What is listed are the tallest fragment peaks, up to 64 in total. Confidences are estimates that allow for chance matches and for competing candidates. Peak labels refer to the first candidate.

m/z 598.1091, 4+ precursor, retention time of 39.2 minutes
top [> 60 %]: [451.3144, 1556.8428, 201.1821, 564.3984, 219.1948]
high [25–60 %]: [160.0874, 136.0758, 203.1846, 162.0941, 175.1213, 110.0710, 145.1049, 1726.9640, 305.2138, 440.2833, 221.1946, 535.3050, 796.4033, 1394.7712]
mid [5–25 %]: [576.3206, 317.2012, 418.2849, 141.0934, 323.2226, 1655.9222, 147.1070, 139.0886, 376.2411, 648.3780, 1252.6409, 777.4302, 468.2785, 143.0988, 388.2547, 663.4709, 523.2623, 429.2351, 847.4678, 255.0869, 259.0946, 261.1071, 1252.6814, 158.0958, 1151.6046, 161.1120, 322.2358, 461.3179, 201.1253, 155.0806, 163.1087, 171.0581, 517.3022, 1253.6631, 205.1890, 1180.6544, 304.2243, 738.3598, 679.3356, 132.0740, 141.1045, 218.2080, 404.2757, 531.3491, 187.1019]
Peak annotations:
305.2138: intact tag
451.3144: y1
517.3022: b2-H2O
535.3050: b2
564.3984: y2
648.3780: b3
663.4709: y3
1556.8428: b11
1655.9222: b12
1726.9640: b13
Peptide call: [+304.2054]-TELLQRPGIEDVAVLK[+304.2054] [90%]
Formula: C93[13C]14H185N27[15N]2O31 | Precursor mass error: -5.4 ppm | Intensity explained: 25% | Backbone bonds with an ion: 7 of 15 | Protein's organism: Mus musculus | Observed mass: 2388.407 Da | Stretches of unproven order: T1-E2, L4-D11

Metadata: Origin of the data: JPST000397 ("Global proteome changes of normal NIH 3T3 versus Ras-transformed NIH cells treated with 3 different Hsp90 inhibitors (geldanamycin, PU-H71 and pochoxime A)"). The origin of the sample is Mus musculus. Recorded for this sample: material: cultured fibroblast cells; time: 24 h treatment; medium: DMEM with 10% fetal bovine serum; mixed in run: normal NIH-3T3 and Ras-transformed NIH-3T3 cells treated with vehicle (DMSO), geldanamycin, PU-H71 or pochoxime A. Peptides were generated by digestion with trypsin. Tandem mass spectra were obtained on TripleTOF 5600.